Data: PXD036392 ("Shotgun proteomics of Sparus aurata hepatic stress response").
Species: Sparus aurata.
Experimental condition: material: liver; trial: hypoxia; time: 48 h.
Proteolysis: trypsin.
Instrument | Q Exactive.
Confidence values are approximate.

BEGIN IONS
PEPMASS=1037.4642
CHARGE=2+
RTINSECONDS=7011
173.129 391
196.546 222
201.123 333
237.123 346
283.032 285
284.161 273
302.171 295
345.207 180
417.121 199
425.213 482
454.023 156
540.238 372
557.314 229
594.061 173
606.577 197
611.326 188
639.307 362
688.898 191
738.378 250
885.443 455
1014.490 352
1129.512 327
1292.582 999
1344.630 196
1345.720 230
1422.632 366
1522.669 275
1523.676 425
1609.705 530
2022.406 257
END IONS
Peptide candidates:
#1 SLTYSTEYDEFVVDSYR	0.99
Chemical formula: C93H132N20O34 | Theoretical neutral mass: 2072.9215 Da | Mass error: -3.7 ppm | Bond coverage: 12 of 16 | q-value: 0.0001 | Source protein: Malic enzyme (ME1, A0A671WGN2) | Measured neutral mass: 2072.914 Da | Residues the ladder does not order: S1-L2, T6-E7, S15-R17
Ion assignments: 173.129 a2 | 201.123 b2 | 284.161 b3-H2O | 302.171 b3 | 425.213 y3 | 540.238 y4 | 639.307 y5 | 738.378 y6 | 885.443 y7 | 1014.490 y8 | 1129.512 y9 | 1292.582 y10 | 1522.669 y12 | 1523.676 y12 13C | 1609.705 y13